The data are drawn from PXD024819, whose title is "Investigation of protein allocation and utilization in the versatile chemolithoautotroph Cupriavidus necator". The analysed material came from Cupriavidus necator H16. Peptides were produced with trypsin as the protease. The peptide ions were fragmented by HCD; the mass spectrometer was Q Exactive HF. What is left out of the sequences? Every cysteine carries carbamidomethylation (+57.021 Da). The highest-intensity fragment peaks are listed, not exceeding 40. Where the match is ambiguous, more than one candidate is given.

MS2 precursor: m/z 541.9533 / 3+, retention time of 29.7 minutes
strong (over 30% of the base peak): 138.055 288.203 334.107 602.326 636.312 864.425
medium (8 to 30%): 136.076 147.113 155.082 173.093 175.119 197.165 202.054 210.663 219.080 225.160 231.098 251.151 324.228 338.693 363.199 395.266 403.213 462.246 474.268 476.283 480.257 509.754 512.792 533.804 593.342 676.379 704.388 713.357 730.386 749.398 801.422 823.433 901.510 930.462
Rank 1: HLGATLTEAQQADLR
Reliability: firm
Modifications: none; Elemental formula: C68H114N22O24; Mass error: +0.3 ppm; Bonds covered: 10 of 14; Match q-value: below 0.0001; From protein: Aminoglycoside phosphotransferase (H16_A0510, Q0KEB1); Location: 163-177; Taxon: Cupriavidus necator; Measured neutral mass: 1622.838 Da; Residues whose order the peaks leave open: H1-L2, G3-T5, A12-D13
Labelled peaks: y1 at 175.119, b2 at 251.151, y2 at 288.203, b7-H2O 2+ at 338.693, b8-H2O 2+ at 403.213, b5-H2O at 462.246, y4 at 474.268, b5 at 480.257, b6 at 593.342, y5 at 602.326, b7-H2O at 676.379, y6-NH3 at 713.357, y6 at 730.386, y7 at 801.422, b8 at 823.433, y8 at 930.462